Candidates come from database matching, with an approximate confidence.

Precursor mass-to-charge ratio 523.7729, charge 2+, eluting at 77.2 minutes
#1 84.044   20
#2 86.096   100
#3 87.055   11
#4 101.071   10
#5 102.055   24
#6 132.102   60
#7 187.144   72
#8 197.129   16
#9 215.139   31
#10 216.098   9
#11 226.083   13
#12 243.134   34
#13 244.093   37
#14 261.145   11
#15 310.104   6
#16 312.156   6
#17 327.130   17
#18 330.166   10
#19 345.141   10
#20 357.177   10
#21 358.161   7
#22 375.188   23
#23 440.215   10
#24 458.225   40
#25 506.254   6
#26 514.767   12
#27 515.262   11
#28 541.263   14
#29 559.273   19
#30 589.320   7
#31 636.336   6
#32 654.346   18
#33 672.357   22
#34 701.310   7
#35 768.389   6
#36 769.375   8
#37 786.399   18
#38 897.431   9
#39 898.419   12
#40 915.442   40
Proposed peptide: TLDQTLNEL
P(correct): 0.99
Formula: C44H75N11O18
Calculated mass: 1045.5292 Da
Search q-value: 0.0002
Organism: Homo sapiens
Stretches of unproven order: T1-L2
Peak identities:
#1 84.044   20 = imm. E-H2O
#2 86.096   100 = imm. L/I
#3 87.055   11 = imm. N
#4 101.071   10 = imm. Q
#5 102.055   24 = imm. E
#6 132.102   60 = y1
#7 187.144   72 = a2
#8 197.129   16 = b2-H2O
#9 215.139   31 = b2
#10 216.098   9 = internal DQ-CO
#11 226.083   13 = ?
#12 243.134   34 = y2-H2O
#13 244.093   37 = internal DQ
#14 261.145   11 = y2
#15 310.104   6 = ?
#16 312.156   6 = b3-H2O
#17 327.130   17 = internal DQT-H2O
#18 330.166   10 = b3
#19 345.141   10 = internal DQT
#20 357.177   10 = y3-H2O
#21 358.161   7 = y3-NH3
#22 375.188   23 = y3
#23 440.215   10 = b4-H2O
#24 458.225   40 = b4
#25 506.254   6 = ?
#26 514.767   12 = parent-H2O^2
#27 515.262   11 = parent-NH3^2
#28 541.263   14 = b5-H2O
#29 559.273   19 = b5
#30 589.320   7 = y5
#31 636.336   6 = ?
#32 654.346   18 = b6-H2O
#33 672.357   22 = b6
#34 701.310   7 = ?
#35 768.389   6 = b7-H2O
#36 769.375   8 = b7-NH3
#37 786.399   18 = b7
#38 897.431   9 = b8-H2O
#39 898.419   12 = b8-NH3
#40 915.442   40 = b8

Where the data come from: Organism: Homo sapiens. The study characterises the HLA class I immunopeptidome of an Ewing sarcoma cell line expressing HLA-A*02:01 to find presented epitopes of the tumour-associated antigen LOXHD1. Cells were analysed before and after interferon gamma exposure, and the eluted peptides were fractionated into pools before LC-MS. Recorded for this sample: run type: fraction series; strain: SK-N-MC expressing HLA-A*02:01; material: cells; health: Ewing sarcoma; treatment: interferon gamma; dose: 100 IU/mL; time: 24 h; extract: HLA class I peptides (bb7.2 immunoprecipitation); fraction: 2. Digestion: none; peptides measured without protease treatment. Mass spectrometer Orbitrap Fusion, fragmentation HCD.